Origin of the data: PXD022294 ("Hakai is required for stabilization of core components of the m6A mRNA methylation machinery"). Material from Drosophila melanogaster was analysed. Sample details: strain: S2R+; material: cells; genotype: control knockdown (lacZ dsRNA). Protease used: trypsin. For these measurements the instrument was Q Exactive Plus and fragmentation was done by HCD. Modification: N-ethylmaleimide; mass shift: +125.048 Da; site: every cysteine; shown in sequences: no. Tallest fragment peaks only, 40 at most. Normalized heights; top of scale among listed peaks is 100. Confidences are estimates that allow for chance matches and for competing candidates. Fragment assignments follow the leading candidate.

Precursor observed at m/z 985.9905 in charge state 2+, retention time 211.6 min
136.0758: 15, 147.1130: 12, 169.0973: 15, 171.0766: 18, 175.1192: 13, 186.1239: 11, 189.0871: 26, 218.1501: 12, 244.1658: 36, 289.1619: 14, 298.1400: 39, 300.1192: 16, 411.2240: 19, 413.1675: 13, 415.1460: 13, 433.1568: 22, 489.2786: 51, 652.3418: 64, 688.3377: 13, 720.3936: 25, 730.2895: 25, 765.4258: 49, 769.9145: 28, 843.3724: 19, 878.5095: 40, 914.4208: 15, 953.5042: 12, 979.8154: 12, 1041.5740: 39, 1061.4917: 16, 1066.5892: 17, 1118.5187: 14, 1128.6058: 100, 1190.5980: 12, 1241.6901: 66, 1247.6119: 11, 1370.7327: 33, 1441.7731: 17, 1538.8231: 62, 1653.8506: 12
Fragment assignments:
136.0758,immonium Y
169.0973,internal PA
171.0766,b2-H2O
175.1192,y1
189.0871,b2
289.1619,y2
298.1400,internal PAE
300.1192,b3-H2O
411.2240,internal PAEL
413.1675,internal EDPA
415.1460,b4-H2O
433.1568,b4
489.2786,y4
652.3418,y5
730.2895,b7
765.4258,y6
769.9145,y13++
843.3724,b8
878.5095,y7
1041.5740,y8
1128.6058,y9
1241.6901,y10
1370.7327,y11
1441.7731,y12
1538.8231,y13
1653.8506,y14
Candidate: STEDPAELSYLLYSINR
Match confidence: high, 99%
Alternatives: none in contention
Mods: none
Formula: C87H135N21O31
Calculated mass: 1969.9633 Da
Matched intensity: 79%
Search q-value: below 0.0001
Measured neutral mass: 1969.966 Da
Order not shown by the fragments: S1-T2, S14-I15